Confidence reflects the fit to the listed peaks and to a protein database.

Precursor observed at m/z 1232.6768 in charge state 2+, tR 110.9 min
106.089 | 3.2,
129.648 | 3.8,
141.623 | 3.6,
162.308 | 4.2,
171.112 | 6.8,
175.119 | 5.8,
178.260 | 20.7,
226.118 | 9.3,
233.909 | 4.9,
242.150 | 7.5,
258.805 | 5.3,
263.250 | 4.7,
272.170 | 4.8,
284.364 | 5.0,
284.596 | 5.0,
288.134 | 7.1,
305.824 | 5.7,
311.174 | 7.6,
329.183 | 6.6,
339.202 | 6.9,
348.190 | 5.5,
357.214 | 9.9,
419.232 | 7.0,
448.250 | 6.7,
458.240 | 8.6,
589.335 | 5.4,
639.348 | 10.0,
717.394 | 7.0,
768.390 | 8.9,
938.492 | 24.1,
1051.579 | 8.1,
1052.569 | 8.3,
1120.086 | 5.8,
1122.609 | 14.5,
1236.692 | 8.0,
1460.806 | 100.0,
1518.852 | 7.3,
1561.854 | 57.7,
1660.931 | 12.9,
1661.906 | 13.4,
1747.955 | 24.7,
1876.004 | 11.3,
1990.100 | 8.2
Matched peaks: y1 +R at 175.119; y5 at 639.348; y6 +E at 768.390; y8 +GL at 938.492; y9 +L at 1051.579; y10 +A at 1122.609; y13 +PQL at 1460.806; y14 +T at 1561.854; y15 +V at 1660.931; y16 +S at 1747.955; y17 +Q at 1876.004; b2 +AV at 171.112; b3 +A at 242.150; b4 +S at 329.183; b6 +FL at 589.335; b7 +Q at 717.394; b4-H2O at 311.174; b5-H2O at 458.240; int PQ at 226.118; int PQL at 339.202; int SFL at 348.190; int ASFL at 419.232
Sequences that fit:
- AVASFLQSVTPQLALGLETLYSR, probability 99%
Theoretical neutral mass: 2463.3373 Da
Explained intensity: 71%
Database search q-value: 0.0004
Measured neutral mass: 2463.339 Da
Termini: one end was not made by the enzyme

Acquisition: Sample details: organism: Saccharomyces cerevisiae. The digestion used trypsin. Fragmentation mode: HCD.